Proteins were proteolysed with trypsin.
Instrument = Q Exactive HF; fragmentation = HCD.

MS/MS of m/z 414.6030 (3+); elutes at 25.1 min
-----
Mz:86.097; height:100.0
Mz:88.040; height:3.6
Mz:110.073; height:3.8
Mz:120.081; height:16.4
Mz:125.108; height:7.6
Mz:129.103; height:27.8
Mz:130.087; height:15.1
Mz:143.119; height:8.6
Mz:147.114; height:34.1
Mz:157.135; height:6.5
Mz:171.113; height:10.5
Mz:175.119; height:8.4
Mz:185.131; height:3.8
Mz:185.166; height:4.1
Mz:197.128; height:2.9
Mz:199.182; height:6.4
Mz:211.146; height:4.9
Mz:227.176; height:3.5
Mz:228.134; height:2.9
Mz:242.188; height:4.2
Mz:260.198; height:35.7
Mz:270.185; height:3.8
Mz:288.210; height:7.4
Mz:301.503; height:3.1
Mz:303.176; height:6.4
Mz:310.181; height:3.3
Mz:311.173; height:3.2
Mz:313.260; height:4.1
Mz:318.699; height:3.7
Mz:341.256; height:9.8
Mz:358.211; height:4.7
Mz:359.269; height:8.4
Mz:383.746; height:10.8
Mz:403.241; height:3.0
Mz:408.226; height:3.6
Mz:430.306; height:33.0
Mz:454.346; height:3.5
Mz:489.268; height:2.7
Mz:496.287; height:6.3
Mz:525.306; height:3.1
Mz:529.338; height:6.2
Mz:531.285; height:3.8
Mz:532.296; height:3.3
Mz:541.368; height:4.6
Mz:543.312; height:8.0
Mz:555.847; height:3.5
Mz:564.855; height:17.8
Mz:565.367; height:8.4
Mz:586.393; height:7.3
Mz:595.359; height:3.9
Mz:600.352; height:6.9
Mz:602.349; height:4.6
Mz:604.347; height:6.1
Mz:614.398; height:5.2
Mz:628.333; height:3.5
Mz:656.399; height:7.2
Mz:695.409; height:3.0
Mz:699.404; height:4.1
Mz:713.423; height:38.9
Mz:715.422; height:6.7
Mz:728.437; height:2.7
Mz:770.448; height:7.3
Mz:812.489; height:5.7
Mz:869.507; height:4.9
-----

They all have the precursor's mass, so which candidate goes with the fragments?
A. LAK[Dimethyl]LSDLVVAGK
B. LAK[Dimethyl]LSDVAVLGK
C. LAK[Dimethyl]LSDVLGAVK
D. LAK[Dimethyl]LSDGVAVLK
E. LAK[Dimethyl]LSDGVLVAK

Answer: D, LAK[Dimethyl]LSDGVAVLK.

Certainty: fairly high, 90%
Assigned peaks:
  147.11 y1
  260.20 y2
  359.27 y3
  430.31 y4
  586.39 y6
  529.34 y10²⁺
  564.86 y11²⁺
  185.13 b2
  341.26 b3
  454.35 b4
  541.37 b5
  656.40 b6
  713.42 b7
  812.49 b8
  129.10 y1-H2O
  130.09 y1-NH3
  242.19 y2-H2O
  770.45 y8-H2O
  555.85 y11-H2O²⁺
  695.41 b7-H2O
  157.14 a2
  313.26 a3
  143.12 internal-VA-CO
  171.11 internal-VA
  228.13 internal-GVA
  86.10 immonium L/I
  88.04 immonium D